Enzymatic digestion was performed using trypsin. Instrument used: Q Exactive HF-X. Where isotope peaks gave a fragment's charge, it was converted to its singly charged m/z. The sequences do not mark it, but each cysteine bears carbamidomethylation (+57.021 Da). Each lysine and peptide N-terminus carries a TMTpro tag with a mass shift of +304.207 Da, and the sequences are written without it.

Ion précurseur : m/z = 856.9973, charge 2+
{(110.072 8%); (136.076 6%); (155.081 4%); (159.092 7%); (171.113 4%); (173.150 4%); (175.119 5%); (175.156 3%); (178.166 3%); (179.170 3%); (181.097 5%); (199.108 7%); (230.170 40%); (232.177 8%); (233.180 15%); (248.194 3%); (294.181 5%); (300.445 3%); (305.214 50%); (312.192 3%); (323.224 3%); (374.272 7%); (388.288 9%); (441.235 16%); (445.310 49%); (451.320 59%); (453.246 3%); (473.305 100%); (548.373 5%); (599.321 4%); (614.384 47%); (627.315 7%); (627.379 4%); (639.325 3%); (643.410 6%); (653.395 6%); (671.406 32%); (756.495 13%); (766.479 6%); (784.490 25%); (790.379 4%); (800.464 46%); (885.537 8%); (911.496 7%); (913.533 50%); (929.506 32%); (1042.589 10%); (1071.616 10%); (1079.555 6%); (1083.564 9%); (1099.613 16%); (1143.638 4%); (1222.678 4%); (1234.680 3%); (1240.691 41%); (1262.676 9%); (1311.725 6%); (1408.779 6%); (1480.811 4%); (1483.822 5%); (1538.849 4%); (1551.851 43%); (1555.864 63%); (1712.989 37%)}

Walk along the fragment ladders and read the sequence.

The neutral mass of the precursor (m/z 856.9973, 2+) is 1711.980 Da.

The y series is read from the C-terminus and starts from water plus a proton (19.018):
y1 451.320: +432.302 = K(+304.21)
y2 614.384: +163.064 = Y
y3 800.464: +186.080 = W
y4 929.506: +129.042 = E
y5 1042.589: +113.083 = L/I
y6 1143.638: +101.049 = T
y7 1240.691: +97.053 = P
y8 1311.725: +71.034 = A
From the final y ion to the whole peptide (MH+): 401.26 = P with the terminal +304.21

The b ions, taken from the N-terminus, build up from a proton (1.007):
b2 473.305: +472.298 = a gap that could be A + P, after taking off the terminal +304.21
b4 671.406: +198.101 = a gap that could be P + T
b5 784.490: +113.084 = L/I
b6 913.533: +129.043 = E
b7 1099.613: +186.080 = W
b8 1262.676: +163.063 = Y
From the final b ion to the full peptide (MH+, water subtracted): 432.30 = K(+304.21)

It matches PAPTIEWYK, which is 1711.979 Da by calculation. These steps cannot tell L from I.

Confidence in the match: very high, 99%
Labelled peaks: 451.320 y1; 614.384 y2; 800.464 y3; 929.506 y4; 1042.589 y5; 1143.638 y6; 1240.691 y7; 1311.725 y8; 473.305 b2; 671.406 b4; 784.490 b5; 913.533 b6; 1099.613 b7; 1262.676 b8; 911.496 y4-H2O; 1222.678 y7-H2O; 653.395 b4-H2O; 766.479 b5-H2O; 374.272 a1; 445.310 a2; 643.410 a4; 756.495 a5; 885.537 a6; 1071.616 a7; 1234.680 a8; 1712.989 p; 171.113 int. PT-CO; 181.097 int. PT-H2O; 199.108 int. PT; 294.181 int. PTI-H2O; 312.192 int. PTI; 441.235 int. PTIE; 627.315 int. PTIEW; 790.379 int. PTIEWY; 136.076 imm Y; 159.092 imm W; 305.214 intact tag